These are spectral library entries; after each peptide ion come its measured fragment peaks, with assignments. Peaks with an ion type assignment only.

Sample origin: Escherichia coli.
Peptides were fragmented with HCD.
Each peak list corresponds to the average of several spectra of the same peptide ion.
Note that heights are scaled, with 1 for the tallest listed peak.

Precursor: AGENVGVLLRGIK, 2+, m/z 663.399
101.072; 0.058 "a2"
102.056; 0.116 "imm. E"
129.067; 0.110 "b2"
129.103; 0.208 "y1-H2O"
130.087; 0.121 "y1-NH3"
147.114; 0.227 "y1"
258.110; 0.094 "b3"
301.116; 0.091 "int(GEN)"
317.220; 0.038 "y3"
355.126; 0.065 "b4-NH3"
372.153; 0.240 "b4"
443.227; 0.153 "a5"
454.195; 0.057 "b5-NH3"
471.222; 0.144 "b5"
473.321; 0.063 "y4"
534.851; 0.093 "y10^2+"
586.407; 0.109 "y5"
627.883; 0.056 "y12^2+"
654.891; 0.092 "precursor-NH3^2+"
699.491; 0.252 "y6"
798.560; 0.108 "y7"
838.558; 0.049 "y8-NH3"
855.582; 1.000 "y8"
954.652; 0.162 "y9"
1068.696; 0.070 "y10"
Confidence: 0.99

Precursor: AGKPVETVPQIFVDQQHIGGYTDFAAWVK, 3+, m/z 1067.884
226.119; 0.257 "int(PQ)"
229.155; 0.409 "y2-NH3"
246.182; 0.192 "y2"
257.161; 0.218 "b3"
326.172; 0.412 "int(PVE)"
327.171; 0.098 "int(PVE) isotope"
339.203; 0.198 "int(PQI)"
354.214; 0.106 "b4"
432.262; 0.280 "y3"
440.253; 0.131 "b9^2+"
453.283; 0.175 "b5"
486.272; 0.104 "y4-NH3"
503.298; 0.179 "y4"
574.336; 0.093 "y5"
582.326; 0.229 "b6"
683.374; 0.140 "b7"
700.367; 0.150 "int(PQIFVD)"
721.404; 0.236 "y6"
732.867; 0.101 "y13^2+"
764.431; 0.197 "b8-H2O"
782.443; 0.590 "b8"
937.477; 0.111 "y8"
937.991; 0.113 "b17^2+"
938.487; 0.168 "b17^2+ isotope"
1041.506; 0.122 "y18^2+"
1120.632; 0.103 "b11"
1157.566; 0.143 "y10"
1202.100; 0.105 "y21-NH3^2+"
1210.616; 1.000 "y21^2+"
1214.586; 0.765 "y11"
1260.140; 0.117 "y22^2+"
1310.664; 0.129 "y23^2+"
1327.672; 0.308 "y12"
1385.702; 0.123 "b26^2+"
1464.734; 0.308 "y13"
1473.249; 0.264 "y26^2+"
1835.876; 0.134 "y16"
Confidence: 0.99

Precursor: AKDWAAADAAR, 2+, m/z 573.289
84.081; 0.590 "imm. K-NH3"
158.092; 0.052 "y1-NH3"
175.119; 0.406 "y1"
183.113; 0.097 "b2-NH3"
200.139; 0.423 "b2"
297.155; 0.111 "b3-H2O"
315.166; 0.334 "b3"
317.193; 0.328 "y3"
373.150; 0.065 "int(DWA)"
432.220; 0.071 "y4"
473.251; 0.092 "a4"
501.245; 0.076 "b4"
503.257; 0.183 "y5"
537.770; 0.154 "y10^2+"
645.329; 0.676 "y7"
831.411; 0.632 "y8"
946.436; 1.000 "y9"
Confidence: 0.99